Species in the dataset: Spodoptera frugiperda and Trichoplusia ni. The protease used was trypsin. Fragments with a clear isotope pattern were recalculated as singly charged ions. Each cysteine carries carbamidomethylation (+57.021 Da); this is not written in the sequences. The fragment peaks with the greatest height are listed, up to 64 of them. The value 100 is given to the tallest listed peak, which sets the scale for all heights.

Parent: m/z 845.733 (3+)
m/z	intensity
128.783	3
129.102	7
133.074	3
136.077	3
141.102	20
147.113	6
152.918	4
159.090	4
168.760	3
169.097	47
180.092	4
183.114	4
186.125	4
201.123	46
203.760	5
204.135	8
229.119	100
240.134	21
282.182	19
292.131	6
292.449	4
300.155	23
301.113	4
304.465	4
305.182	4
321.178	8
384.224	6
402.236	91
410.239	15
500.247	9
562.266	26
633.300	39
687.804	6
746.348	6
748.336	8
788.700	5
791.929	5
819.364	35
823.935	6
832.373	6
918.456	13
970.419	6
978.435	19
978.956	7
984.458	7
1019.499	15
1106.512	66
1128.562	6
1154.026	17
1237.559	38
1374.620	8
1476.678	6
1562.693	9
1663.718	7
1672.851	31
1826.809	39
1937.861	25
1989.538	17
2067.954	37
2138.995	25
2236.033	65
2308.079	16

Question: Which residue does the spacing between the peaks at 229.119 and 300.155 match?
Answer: The gap is 71.036, which matches alanine (A), residue mass 71.037.

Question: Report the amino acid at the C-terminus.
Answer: It is lysine (K).

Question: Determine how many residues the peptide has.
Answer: Peptide length = 24 residues.

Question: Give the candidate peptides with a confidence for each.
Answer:
1. VEAPAIQYTSTHMSTVADACPTGK, near certain, 99%

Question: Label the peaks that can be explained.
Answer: y_1-H2O+ = 129.102, imm(Y) = 136.077, AP-CO internal = 141.102, y_1+ = 147.113, AP internal = 169.097, y_2-H2O+ = 186.125, a_2+ = 201.123, y_2+ = 204.135, b_2+ = 229.119, APA internal = 240.134, PAI internal = 282.182, QY internal = 292.131, b_3+ = 300.155, y_3+ = 305.182, y_4-H2O+ = 384.224, y_4+ = 402.236, PAIQ internal = 410.239, y_5+ = 562.266, y_6+ = 633.300, y_13++ = 687.804, y_7+ = 748.336, y_8+ = 819.364, y_16++ = 832.373, b_19-NH3++ = 978.956, y_10+ = 1019.499, y_11+ = 1106.512, y_22++ = 1154.026, y_12+ = 1237.559, y_13+ = 1374.620, y_15+ = 1562.693, y_16+ = 1663.718, y_17+ = 1826.809, y_18-NH3+ = 1937.861, y_19+ = 2067.954, y_20+ = 2138.995, y_21+ = 2236.033